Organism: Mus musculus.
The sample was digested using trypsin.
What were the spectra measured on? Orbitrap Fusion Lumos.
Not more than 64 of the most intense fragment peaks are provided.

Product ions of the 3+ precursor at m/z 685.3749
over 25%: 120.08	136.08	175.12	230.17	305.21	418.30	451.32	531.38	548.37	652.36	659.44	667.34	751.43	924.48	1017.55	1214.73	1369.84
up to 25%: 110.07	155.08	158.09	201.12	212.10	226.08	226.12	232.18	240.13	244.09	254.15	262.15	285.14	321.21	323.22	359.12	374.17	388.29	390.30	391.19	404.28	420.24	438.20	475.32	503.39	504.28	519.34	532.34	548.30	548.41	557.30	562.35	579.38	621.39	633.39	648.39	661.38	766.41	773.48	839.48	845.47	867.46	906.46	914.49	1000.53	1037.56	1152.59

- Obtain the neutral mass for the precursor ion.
  With 1.00728 as the proton mass, (m/z − 1.00728) × 3 = 2053.103 Da.

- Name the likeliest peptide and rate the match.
  [TMTpro]-LLQNEDLGTVYLSER - 0.99

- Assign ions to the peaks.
  418.30,b1+
531.38,b2+
924.48,y8+
659.44,b3+
667.34,y5+
305.21,cleaved tag
136.08,imm Y
1017.55,b6+
175.12,y1+
867.46,y7+
390.30,a1+
766.41,y6+
1037.56,y9+
906.46,y8-H2O+
1152.59,y10+
1000.53,b6-NH3+
391.19,y3+
226.08,internal NE-H2O
773.48,b4+
201.12,internal TV
504.28,y4+
244.09,internal NE
503.39,a2+
359.12,internal NED
374.17,y3-NH3+
158.09,y1-NH3+

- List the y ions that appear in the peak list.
  y1, y3, y4, y5, y6, y7, y8, y9 and y10.

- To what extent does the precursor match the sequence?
  The computed m/z is 685.3745; the error is therefore +0.6 ppm.

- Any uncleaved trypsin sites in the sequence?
  Zero.

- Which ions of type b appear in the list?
  b1, b2, b3, b4 and b6.